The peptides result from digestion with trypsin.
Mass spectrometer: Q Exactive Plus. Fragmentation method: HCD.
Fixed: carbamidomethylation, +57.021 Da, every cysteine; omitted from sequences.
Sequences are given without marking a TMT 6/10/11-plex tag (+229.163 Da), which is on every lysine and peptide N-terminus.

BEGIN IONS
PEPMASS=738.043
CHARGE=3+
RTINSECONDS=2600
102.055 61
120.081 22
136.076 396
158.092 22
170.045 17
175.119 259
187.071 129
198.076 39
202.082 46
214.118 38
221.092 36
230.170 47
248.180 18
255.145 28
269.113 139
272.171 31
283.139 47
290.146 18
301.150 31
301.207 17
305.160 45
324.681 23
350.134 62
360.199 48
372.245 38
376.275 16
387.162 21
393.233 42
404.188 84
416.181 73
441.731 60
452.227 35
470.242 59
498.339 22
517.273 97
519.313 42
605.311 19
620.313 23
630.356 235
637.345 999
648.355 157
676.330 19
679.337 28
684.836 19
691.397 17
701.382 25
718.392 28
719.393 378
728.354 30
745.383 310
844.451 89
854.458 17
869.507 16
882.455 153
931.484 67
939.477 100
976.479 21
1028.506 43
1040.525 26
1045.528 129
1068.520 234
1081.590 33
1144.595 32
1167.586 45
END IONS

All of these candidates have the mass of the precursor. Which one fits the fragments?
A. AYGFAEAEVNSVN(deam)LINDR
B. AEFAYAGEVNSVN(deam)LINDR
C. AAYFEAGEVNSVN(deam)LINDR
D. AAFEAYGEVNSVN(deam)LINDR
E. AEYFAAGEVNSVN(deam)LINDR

It is D, AAFEAYGEVNSVN(deam)LINDR.

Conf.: 99%
Fragment assignments: 102.055 = immonium E, 120.081 = immonium F, 136.076 = immonium Y, 158.092 = y1-NH3, 175.119 = y1, 187.071 = internal GE, 202.082 = internal NS, 214.118 = internal VN, 221.092 = internal YG, 230.170 = cleaved tag, 283.139 = internal VNS-H2O, 290.146 = y2, 301.150 = internal VNS, 301.207 = b1, 350.134 = internal YGE, 372.245 = b2, 387.162 = y3-NH3, 404.188 = y3, 517.273 = y4, 519.313 = b3, 630.356 = y5, 648.355 = b4, 691.397 = a5, 701.382 = b5-H2O, 719.393 = b5, 728.354 = y6-NH3, 745.383 = y6, 844.451 = y7, 854.458 = a6, 882.455 = b6, 931.484 = y8, 939.477 = b7, 1028.506 = y9-NH3, 1040.525 = a8, 1045.528 = y9, 1068.520 = b8, 1144.595 = y10, 1167.586 = b9